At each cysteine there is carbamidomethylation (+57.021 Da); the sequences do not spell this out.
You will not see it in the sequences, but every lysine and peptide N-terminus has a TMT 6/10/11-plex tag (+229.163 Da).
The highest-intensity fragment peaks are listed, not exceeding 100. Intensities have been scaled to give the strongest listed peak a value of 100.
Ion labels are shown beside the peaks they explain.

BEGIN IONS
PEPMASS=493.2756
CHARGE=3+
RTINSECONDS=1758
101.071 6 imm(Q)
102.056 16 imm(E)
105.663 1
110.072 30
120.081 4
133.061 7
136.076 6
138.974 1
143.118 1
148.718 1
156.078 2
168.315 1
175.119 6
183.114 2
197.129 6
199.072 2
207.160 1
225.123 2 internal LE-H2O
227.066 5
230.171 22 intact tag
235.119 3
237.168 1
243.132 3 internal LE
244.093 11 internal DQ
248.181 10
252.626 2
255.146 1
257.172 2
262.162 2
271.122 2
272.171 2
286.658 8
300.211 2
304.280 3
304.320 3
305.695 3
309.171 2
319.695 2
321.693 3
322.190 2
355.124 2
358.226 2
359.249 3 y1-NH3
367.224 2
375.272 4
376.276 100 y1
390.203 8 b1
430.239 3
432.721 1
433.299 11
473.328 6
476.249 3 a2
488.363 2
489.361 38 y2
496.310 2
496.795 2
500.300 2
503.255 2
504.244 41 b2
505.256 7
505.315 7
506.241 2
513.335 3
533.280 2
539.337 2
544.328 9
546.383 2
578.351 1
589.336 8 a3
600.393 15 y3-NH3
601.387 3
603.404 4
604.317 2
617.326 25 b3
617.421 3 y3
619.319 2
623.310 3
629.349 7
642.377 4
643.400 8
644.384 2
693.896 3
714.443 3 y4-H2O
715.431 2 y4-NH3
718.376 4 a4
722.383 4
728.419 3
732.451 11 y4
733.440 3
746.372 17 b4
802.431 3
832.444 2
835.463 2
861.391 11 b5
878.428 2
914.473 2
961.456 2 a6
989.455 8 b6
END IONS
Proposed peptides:
1. CNLEDQIK, 99%
PTMs: only the fixed ones
Formula: C57[13C]8H110N14[15N]2O20S
Calculated mass: 1476.8012 Da
Error: +2.5 ppm
Bond coverage: 7 of 7
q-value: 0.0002
From protein: MIA SH3 domain ER export factor 3 (Mia3, A0ABK0LMS4)
Observed mass: 1476.805 Da
Order not fixed by the main ion series: none

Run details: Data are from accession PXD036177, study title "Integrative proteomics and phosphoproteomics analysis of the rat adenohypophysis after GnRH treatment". This sample is of Rattus norvegicus origin. Conditions of this sample: material: adenohypophysis; multiplexed conditions: negative control and GnRH (gonadorelin) treated. Enzymatic digestion was performed using trypsin. Fragmentation: HCD; instrument: Q Exactive HF.